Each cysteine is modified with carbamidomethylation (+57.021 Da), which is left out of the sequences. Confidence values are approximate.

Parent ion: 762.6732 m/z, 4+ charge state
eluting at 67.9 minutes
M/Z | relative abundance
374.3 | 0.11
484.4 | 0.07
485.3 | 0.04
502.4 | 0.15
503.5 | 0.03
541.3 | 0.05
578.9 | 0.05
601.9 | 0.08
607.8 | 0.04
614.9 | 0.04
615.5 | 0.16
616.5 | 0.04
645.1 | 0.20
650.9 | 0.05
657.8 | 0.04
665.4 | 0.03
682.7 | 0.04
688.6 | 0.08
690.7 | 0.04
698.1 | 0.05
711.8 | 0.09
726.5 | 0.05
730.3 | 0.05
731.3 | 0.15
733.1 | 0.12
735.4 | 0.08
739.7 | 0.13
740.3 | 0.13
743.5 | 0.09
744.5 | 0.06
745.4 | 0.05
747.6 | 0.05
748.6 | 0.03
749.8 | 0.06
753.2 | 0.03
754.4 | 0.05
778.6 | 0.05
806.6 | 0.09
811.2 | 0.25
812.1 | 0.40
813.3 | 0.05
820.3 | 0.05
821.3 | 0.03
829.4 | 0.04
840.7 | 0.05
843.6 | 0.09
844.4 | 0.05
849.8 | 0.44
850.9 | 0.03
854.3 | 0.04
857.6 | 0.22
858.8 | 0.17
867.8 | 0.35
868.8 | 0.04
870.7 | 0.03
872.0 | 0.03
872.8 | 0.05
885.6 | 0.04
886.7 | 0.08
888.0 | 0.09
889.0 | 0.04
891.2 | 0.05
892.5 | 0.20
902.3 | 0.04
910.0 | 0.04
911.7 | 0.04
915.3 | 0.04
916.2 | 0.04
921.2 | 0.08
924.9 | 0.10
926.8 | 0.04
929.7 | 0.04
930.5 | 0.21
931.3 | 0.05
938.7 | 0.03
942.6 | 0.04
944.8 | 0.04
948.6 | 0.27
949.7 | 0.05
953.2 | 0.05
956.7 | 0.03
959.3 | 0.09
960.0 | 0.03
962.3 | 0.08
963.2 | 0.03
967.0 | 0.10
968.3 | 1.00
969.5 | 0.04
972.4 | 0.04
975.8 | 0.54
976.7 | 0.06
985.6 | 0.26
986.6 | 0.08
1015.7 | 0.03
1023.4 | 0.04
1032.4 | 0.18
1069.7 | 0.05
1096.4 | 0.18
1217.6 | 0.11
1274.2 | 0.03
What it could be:
- [Delta:H(2)C(2)]-LAGGKLVLSKEGAEQIISEIQNQLQNLK (70%)
- none of these (30%)
Neutral mass: 3046.664 Da
Peak assignments:
  374.3 y3
  502.4 y4
  615.5 y5
  743.5 y6
  857.6 y7
  985.6 y8
  665.4 b7
  778.6 b8
  811.2 b16++
  867.8 b17++
  975.8 b19++
  1032.4 b20++
  688.6 b20+++
  1096.4 b21++
  731.3 b21+++
  1217.6 b23++
  812.1 b23+++
  849.8 b24+++
  892.5 b25+++
  930.5 b26+++
  968.3 b27+++
  726.5 y6-NH3
  503.5 y4 isotope
  616.5 y5 isotope
  744.5 y6 isotope
  986.6 y8 isotope

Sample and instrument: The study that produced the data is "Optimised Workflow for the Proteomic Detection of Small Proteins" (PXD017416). Sample source (organism): Bacillus subtilis subsp. subtilis str. 168. Cells sonicated; optional small-protein enrichment on 8.5 nm pore styrene-divinylbenzene resin; TCEP/iodoacetamide; digestion with trypsin, Lys-C or Arg-C (RapiGest in main experiment); C18 tips; nanoLC C18 20 cm; top20 CID on Orbitrap Elite or top10 HCD on Q Exactive. Sample conditions: strain: 168 trp+; material: cells (intracellular proteins); extract: Arg-C digest; method: LTQ Orbitrap Elite, CID. The digest was prepared with trypsin. Fragmented using CID. Fragment tolerance: 0.5 m/z.